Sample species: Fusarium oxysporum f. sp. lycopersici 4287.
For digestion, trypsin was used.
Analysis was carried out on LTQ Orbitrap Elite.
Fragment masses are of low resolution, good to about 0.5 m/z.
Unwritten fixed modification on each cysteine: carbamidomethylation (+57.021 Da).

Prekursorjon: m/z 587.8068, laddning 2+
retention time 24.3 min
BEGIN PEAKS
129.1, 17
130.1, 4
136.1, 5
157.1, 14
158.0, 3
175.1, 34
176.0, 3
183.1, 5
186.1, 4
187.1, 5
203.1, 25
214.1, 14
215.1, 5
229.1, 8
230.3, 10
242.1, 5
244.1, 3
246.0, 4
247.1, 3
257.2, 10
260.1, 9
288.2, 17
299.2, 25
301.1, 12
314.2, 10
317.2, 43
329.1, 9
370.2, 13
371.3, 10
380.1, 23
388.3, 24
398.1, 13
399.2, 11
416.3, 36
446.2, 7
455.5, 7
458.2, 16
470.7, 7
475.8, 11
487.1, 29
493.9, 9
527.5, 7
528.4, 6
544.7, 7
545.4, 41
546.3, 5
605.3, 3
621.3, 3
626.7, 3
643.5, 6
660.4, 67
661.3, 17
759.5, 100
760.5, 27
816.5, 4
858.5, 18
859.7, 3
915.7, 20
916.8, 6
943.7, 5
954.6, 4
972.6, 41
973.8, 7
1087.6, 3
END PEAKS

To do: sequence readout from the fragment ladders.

A neutral mass of 1173.599 Da follows from the precursor at m/z 587.8068 with charge 2+.

Take water plus a proton (19.018) as the start and read the y series from the C-terminus:
y2 288.2: +269.2 = a gap, perhaps L/I + R
y3 416.3: +128.1 = K/Q
y4 545.4: +129.1 = E
y5 660.4: +115.0 = D
y6 759.5: +99.1 = V
y7 858.5: +99.0 = V
y8 915.7: +57.2 = G
y9 972.6: +56.9 = G
y10 1087.6: +115.0 = D
Gap from the last y ion to MH+: 87.0 = S

The b series goes from the N-terminus, and its starting value is a proton (1.007):
b2 203.1: +202.1 = a gap, perhaps A + M, or D + S, or T + T
b3 260.1: +57.0 = G
b4 317.2: +57.1 = G

That gives SDGGVVDE(K/Q)[gap 269.2]; these steps do not settle the rest.

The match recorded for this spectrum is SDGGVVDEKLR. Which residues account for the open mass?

269.2 = LR (calculated 269.185)
Whole peptide: calculated 1173.599 Da, measured 1173.599.

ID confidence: confident
Peaks accounted for: 288.2: y2+ | 416.3: y3+ | 545.4: y4+ | 660.4: y5+ | 759.5: y6+ | 858.5: y7+ | 915.7: y8+ | 458.2: y8++ | 972.6: y9+ | 487.1: y9++ | 1087.6: y10+ | 203.1: b2+ | 260.1: b3+ | 317.2: b4+ | 157.1: y1-H2O+ | 954.6: y9-H2O+ | 186.1: b2-NH3+ | 242.1: b3-H2O+ | 299.2: b4-H2O+ | 398.1: b5-H2O+ | 388.3: a5+ | 175.1: y1+ or a2+ | 546.3: y4+ isotope | 661.3: y5+ isotope | 760.5: y6+ isotope | 859.7: y7+ isotope | 916.8: y8+ isotope | 973.8: y9+ isotope